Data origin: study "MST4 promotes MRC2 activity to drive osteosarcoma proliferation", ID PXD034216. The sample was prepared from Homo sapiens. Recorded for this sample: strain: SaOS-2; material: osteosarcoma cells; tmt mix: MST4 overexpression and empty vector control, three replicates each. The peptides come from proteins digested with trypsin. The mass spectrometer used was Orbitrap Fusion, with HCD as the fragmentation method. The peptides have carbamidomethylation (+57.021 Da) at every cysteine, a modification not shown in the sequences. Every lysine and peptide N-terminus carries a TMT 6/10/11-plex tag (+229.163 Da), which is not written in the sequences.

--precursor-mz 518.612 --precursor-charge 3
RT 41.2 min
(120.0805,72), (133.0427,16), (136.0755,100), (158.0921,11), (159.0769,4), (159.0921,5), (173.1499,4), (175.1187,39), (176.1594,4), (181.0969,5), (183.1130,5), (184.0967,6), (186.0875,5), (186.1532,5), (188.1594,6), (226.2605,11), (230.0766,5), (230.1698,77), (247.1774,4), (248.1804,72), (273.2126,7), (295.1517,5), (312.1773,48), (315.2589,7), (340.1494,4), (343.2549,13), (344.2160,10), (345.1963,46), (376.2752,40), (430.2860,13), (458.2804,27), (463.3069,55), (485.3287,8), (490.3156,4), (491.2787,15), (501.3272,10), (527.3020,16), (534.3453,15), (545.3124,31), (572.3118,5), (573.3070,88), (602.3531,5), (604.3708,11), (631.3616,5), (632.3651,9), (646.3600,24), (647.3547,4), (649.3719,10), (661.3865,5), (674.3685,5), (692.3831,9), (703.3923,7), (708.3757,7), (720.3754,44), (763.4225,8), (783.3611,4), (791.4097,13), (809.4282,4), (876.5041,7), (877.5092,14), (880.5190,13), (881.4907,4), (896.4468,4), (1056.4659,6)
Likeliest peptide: DLDFANDASK
ID confidence: firm
Monoisotopic mass: 1552.8139 Da; Intensity explained: 50%; Bonds covered: 9 of 9; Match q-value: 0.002; Protein's organism: Homo sapiens
Peak labels: 120.08 [imm(F)] | 158.09 [int(AN-CO)] | 159.08 [int(AS)] | 186.09 [int(AN)] | 230.08 [int(ND)] | 230.17 [tag ion] | 345.20 [b1] | 376.28 [y1] | 430.29 [a2] | 458.28 [b2] | 463.31 [y2] | 534.35 [y3] | 545.31 [a3] | 573.31 [b3] | 631.36 [y4-H2O] | 649.37 [y4] | 692.38 [a4] | 720.38 [b4] | 763.42 [a5] | 791.41 [b5]